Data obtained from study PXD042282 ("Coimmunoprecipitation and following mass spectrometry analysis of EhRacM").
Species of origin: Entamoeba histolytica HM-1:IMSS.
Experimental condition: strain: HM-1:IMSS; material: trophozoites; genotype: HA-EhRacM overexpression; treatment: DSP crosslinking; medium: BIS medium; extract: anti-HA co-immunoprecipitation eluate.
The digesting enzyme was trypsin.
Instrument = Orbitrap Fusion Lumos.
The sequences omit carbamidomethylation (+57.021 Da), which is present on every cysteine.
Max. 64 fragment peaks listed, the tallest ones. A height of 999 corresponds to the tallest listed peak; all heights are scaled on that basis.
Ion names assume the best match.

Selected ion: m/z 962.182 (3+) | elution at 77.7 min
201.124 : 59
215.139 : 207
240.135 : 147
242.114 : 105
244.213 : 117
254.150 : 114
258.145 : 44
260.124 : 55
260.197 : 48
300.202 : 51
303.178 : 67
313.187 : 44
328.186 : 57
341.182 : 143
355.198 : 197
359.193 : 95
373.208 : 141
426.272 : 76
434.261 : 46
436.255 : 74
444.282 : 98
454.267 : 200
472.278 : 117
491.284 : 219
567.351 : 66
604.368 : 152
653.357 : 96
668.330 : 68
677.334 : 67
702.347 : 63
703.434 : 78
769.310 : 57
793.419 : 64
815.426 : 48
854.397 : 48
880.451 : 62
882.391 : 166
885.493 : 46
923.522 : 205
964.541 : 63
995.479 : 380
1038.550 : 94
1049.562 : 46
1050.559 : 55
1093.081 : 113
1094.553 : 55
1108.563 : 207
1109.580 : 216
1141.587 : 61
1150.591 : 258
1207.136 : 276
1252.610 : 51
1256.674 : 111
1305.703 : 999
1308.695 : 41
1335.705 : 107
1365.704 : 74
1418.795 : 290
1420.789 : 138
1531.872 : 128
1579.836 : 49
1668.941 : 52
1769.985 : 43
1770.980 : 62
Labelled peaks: 201.124 is internal TV, 215.139 is b2, 240.135 is internal GTV-H2O, 242.114 is internal TGT-H2O, 254.150 is b3-H2O, 258.145 is internal GTV, 260.124 is internal TGT, 260.197 is y2, 328.186 is internal VID, 355.198 is b4-H2O, 359.193 is internal TGTV, 373.208 is b4, 434.261 is y4, 444.282 is a5, 454.267 is b5-H2O, 472.278 is b5, 491.284 is y5, 567.351 is b6-H2O, 604.368 is y6, 653.357 is y13++, 668.330 is b14-H2O++, 677.334 is b14++, 703.434 is y7, 885.493 is y17++, 923.522 is y9, 1038.550 is y10, 1049.562 is y21++, 1093.081 is y22++, 1109.580 is y11, 1141.587 is y23-H2O++, 1150.591 is y23++, 1207.136 is y24++, 1256.674 is y25++, 1305.703 is y13, 1335.705 is y27++, 1418.795 is y14, 1531.872 is y15, 1579.836 is b16, 1668.941 is y16, 1769.985 is y17, 1770.980 is y17 isotope
Sequence: LTGTVIDSGDGVTHIIPVADGYVIGSSIK
P(correct): 99%
PTMs: none
Calculated monoisotopic mass: 2883.5230 Da
Intensity explained: 72%
Backbone bonds with an ion: 19 of 28
Source protein: Actin-related protein 3, putative (EHI_198930, C4LWT9)
Position in protein: 160-188
Observed mass: 2883.524 Da